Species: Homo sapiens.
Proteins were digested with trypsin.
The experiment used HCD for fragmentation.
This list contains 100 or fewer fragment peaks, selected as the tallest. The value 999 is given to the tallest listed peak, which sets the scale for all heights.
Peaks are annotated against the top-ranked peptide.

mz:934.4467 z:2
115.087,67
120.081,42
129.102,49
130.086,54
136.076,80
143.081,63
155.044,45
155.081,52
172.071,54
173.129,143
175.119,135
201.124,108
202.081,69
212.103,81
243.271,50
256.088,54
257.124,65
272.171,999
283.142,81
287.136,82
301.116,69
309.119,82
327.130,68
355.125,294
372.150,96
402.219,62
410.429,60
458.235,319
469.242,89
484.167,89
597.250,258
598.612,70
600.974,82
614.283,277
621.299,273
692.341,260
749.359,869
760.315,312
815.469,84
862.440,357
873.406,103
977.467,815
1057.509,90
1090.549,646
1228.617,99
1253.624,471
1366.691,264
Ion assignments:
mz,ion
136.08,immonium Y
155.04,b2-NH3+
172.07,b2+
175.12,y1+
272.17,y2+
301.12,b3+
355.13,b4-NH3+
372.15,b4+
458.24,y4+
484.17,b5-NH3+
597.25,b6-NH3+
614.28,b6+
621.30,y5+
692.34,y6+
749.36,y7+
760.32,b7-NH3+
862.44,y8+
873.41,b8-NH3+
977.47,y9+
1090.55,y10+
1253.62,y11+
1366.69,y12+
Rank 1: GNEAELYIDIGAYGEPR selected as M+1
Estimated confidence: probable, 90%
Competing matches: nothing close
Calculated mass: 1865.8796 Da | Share of listed intensity explained: 79% | Protein: Delta(24)-sterol reductase (DHCR24, Q15392) | Residues: 428-444 | Species: Homo sapiens